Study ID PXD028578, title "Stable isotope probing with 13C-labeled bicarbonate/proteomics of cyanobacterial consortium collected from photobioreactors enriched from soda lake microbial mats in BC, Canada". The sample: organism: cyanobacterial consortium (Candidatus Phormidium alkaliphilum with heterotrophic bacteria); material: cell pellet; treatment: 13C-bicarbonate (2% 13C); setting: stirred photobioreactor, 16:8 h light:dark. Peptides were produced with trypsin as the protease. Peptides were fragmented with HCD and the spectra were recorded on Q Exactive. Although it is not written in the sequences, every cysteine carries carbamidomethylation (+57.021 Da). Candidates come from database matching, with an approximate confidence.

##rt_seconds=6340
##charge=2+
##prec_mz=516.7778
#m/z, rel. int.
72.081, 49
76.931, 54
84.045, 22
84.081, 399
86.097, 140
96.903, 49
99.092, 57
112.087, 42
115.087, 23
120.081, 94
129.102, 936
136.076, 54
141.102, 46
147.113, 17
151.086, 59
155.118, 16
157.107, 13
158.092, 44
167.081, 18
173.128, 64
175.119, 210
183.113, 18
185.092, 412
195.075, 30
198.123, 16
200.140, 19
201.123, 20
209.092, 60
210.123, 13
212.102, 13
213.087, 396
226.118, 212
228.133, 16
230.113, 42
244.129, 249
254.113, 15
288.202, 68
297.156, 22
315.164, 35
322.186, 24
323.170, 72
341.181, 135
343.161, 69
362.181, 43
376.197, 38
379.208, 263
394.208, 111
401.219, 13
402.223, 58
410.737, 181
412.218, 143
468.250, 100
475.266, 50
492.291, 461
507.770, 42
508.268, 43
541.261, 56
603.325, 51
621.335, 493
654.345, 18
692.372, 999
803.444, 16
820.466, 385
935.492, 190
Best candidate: PDKAELGFR 99%
PTMs: none
Elemental formula: C46H73N13O14
Bond coverage: 8 of 8
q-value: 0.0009
Residues whose order the peaks leave open: none
Interpreted peaks:
m/z 175.119: y1
m/z 322.186: y2
m/z 379.208: y3
m/z 492.291: y4
m/z 621.335: y5
m/z 692.372: y6
m/z 820.466: y7
m/z 410.737: y7++
m/z 935.492: y8
m/z 468.250: y8++
m/z 213.087: b2
m/z 341.181: b3
m/z 412.218: b4
m/z 541.261: b5
m/z 654.345: b6
m/z 157.107: y1-H2O
m/z 158.092: y1-NH3
m/z 362.181: y3-NH3
m/z 475.266: y4-NH3
m/z 603.325: y5-H2O
m/z 803.444: y7-NH3
m/z 402.223: y7-NH3++
m/z 195.075: b2-H2O
m/z 323.170: b3-H2O
m/z 394.208: b4-H2O
m/z 185.092: a2
m/z 507.770: precursor-H2O++
m/z 508.268: precursor-NH3++
m/z 200.140: KA internal
m/z 244.129: DK internal
m/z 315.164: DKA internal
m/z 84.045: Imm-E-H2O
m/z 84.081: Imm-K-NH3
m/z 86.097: Imm-L/I
m/z 112.087: Imm-R-NH3
m/z 120.081: Imm-F